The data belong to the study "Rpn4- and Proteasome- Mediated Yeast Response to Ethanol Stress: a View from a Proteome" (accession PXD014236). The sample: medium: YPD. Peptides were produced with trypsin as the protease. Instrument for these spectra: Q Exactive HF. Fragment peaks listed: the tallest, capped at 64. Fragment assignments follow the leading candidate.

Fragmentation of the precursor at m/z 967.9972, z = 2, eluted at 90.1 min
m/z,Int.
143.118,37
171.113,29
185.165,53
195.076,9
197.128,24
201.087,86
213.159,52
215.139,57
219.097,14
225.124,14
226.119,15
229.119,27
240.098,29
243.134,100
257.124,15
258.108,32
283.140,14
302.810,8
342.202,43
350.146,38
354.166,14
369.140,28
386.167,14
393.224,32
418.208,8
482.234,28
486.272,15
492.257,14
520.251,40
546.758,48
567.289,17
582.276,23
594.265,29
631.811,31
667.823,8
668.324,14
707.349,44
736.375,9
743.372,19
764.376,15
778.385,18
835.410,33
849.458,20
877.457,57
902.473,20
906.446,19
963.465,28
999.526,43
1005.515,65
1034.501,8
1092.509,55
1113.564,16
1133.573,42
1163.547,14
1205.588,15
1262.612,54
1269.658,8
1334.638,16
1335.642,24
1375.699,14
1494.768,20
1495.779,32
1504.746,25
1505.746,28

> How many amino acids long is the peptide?
Length: 17 residues.

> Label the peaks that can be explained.
219.10 (y2+) | 171.11 (b2+) | 520.25 (b5+) | 764.38 (b7+) | 877.46 (b8+) | 1005.52 (b9+) | 1133.57 (b10+) | 567.29 (b10++) | 1262.61 (b11+) | 631.81 (b11++) | 1375.70 (b12+) | 1504.75 (b13+) | 201.09 (y2-H2O+) | 143.12 (a2+) | 492.26 (a5+) | 736.38 (a7+) | 849.46 (a8+) | 342.20 (int(LEV)) | 350.15 (int(PDH)) | 386.17 (int(QQE)) | 486.27 (int(PFIQ)) | 594.27 (int(PDHPF)) | 707.35 (int(PDHPFI)) | 743.37 (int(PFIQQE)) | 1505.75 (b13+ 13C)

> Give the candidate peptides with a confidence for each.
VAPDHPFIQQELEVIEA
Match probability: 0.99

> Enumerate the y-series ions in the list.
y2.

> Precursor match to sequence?
The calculated m/z comes out at 967.9965, for an error of +0.7 ppm.

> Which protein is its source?
Low-affinity glucose transporter HXT3 (HXT3, P32466), residues 279 to 295.

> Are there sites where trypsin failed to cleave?
The peptide contains none.